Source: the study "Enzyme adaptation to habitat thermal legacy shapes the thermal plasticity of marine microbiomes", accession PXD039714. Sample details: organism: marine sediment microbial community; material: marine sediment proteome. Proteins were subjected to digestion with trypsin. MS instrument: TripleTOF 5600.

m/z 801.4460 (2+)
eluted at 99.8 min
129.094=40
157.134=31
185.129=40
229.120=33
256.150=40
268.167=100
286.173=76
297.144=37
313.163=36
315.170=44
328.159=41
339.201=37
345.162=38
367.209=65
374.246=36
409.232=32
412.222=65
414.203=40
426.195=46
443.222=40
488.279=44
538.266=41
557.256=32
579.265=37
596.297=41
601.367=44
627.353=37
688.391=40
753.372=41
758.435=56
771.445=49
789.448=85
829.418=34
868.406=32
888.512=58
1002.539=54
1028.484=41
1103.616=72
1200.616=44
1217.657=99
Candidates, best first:
1. ALTVNTNVTSLNVQK | 0.99
PTMs: none; Monoisotopic mass: 1600.8784 Da; Precursor mass error: -0.6 ppm; Share of listed intensity explained: 46%; Precursor neutral mass: 1600.877 Da; Stretches of unproven order: A1-L2, V13-K15
What each peak is:
129.094=40 (none)
157.134=31 (a2+)
185.129=40 (b2+)
229.120=33 (none)
256.150=40 (none)
268.167=100 (b3-H2O+)
286.173=76 (b3+)
297.144=37 (none)
313.163=36 (none)
315.170=44 (none)
328.159=41 (none)
339.201=37 (none)
345.162=38 (none)
367.209=65 (none)
374.246=36 (y3+)
409.232=32 (none)
412.222=65 (none)
414.203=40 (none)
426.195=46 (none)
443.222=40 (none)
488.279=44 (y4+)
538.266=41 (none)
557.256=32 (none)
579.265=37 (none)
596.297=41 (none)
601.367=44 (y5+)
627.353=37 (none)
688.391=40 (y6+)
753.372=41 (none)
758.435=56 (none)
771.445=49 (y7-H2O+)
789.448=85 (y7+)
829.418=34 (none)
868.406=32 (none)
888.512=58 (y8+)
1002.539=54 (y9+)
1028.484=41 (none)
1103.616=72 (y10+)
1200.616=44 (y11-NH3+)
1217.657=99 (y11+)